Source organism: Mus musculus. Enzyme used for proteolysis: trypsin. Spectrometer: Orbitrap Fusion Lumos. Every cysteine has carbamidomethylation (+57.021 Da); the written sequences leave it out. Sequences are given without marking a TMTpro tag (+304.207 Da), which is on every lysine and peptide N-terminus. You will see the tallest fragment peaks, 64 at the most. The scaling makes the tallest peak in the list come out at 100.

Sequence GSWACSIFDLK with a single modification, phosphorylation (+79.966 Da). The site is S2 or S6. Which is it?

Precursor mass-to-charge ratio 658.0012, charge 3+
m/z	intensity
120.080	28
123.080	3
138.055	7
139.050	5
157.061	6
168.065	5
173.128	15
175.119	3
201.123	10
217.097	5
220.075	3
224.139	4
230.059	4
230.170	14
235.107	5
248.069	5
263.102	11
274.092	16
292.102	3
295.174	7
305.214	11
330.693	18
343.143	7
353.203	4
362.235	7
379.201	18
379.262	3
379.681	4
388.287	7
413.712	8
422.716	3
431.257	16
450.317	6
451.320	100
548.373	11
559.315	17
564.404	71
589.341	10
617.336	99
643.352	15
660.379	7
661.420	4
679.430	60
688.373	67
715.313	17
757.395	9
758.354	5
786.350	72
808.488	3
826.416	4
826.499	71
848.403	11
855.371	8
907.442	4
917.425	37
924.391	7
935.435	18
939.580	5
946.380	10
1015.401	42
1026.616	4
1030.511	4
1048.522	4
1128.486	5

On the basis of b(3)+ at 715.313, b(4)+ at 786.350 and b(5)+ at 946.380, the site that fits is S2, not S6. Site = S2; peptide = GS(+79.97)WACSIFDLK.

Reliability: 99%
Interpreted peaks:
mz,ion
120.080,immonium F
173.128,int. SI-CO
201.123,int. SI
220.075,int. CS-CO
230.059,int. CS-H2O
235.107,int. FD-CO
248.069,int. CS
263.102,int. FD
305.214,tag ion
362.235,b(1)+
431.257,b(2)-H3PO4+
451.320,y(1)+
564.404,y(2)+
617.336,b(3)-H3PO4+
661.420,y(3)-H2O+
679.430,y(3)+
688.373,b(4)-H3PO4+
715.313,b(3)+
758.354,a(4)+
786.350,b(4)+
808.488,y(4)-H2O+
826.499,y(4)+
848.403,b(5)-H3PO4+
935.435,b(6)-H3PO4+
939.580,y(5)+
946.380,b(5)+
1015.401,b(6)-H2O+
1026.616,y(6)+
1048.522,b(7)-H3PO4+
1128.486,b(7)-H2O+